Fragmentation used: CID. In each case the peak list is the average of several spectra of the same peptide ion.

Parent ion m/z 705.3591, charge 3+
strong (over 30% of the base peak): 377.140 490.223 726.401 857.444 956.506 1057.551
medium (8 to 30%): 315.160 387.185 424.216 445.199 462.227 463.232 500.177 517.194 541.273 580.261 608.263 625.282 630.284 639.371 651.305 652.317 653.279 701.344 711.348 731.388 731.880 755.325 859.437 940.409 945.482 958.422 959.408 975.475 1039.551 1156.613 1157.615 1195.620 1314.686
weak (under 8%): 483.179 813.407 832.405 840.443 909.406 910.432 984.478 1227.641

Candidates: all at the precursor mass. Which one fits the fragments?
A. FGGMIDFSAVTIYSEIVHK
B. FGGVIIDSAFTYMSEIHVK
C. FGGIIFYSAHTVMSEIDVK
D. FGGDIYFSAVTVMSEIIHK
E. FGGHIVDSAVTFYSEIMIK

The answer is FGGDIYFSAVTVMSEIIHK, option D. The counts of b and y ions that match are 1 for A, 1 for B, 2 for C, 14 for D and 2 for E.

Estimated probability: 0.99
Fragment annotation: 377.140 b(4), 424.216 IYF internal, 462.227 a(5), 490.223 b(5), 625.282 a(6), 639.371 y(5), 653.279 b(6), 726.401 y(6), 731.388 y(13)^2+, 731.880 y(13)^2+ 13C, 857.444 y(7), 940.409 b(9)-H2O, 956.506 y(8), 958.422 b(9), 975.475 b(18)-H2O^2+, 984.478 b(18)^2+, 1039.551 y(9)-H2O, 1057.551 y(9), 1156.613 y(10), 1157.615 y(10) 13C, 1227.641 y(11), 1314.686 y(12)